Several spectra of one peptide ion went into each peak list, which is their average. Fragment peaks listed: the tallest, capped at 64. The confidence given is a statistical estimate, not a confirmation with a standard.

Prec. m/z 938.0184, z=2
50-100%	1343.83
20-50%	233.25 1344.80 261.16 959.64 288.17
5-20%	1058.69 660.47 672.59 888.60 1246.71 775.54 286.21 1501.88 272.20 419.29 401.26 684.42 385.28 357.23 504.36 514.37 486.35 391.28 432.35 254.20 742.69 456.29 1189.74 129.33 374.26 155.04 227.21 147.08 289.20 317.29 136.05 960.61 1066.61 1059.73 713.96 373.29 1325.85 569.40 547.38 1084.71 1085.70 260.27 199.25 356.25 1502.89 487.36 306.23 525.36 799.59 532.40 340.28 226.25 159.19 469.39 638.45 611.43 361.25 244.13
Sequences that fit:
- FLLGTPGMVALDLDATLK - very strong, 99%
Modified residues: none; Explained intensity: 64%; Cleavages seen: 15 of 17
Ions assigned:
y1	147.08
y2	260.27
y3	361.25
y4	432.35
y5	547.38
y6	660.47
y7	775.54
y8	888.60
y9	959.64
y10	1058.69
y11	1189.74
y12	1246.71
y13	1343.83
y13(2+)	672.59
y15	1501.88
b2	261.16
b3	374.26
b5	532.40
y13-18	1325.85
y14-18(2+)	713.96
y15-18(2+)	742.69
b3-18	356.25
b5-18	514.37
b6-18	611.43
b8-18	799.59
a2	233.25
a5	504.36
y9 isotope	960.61
y10 isotope	1059.73
y13 isotope	1344.80
y15 isotope	1502.89

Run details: Origin (species): Zea mays. Fragmented by HCD. The fragment scans are low resolution (about ±0.5 m/z).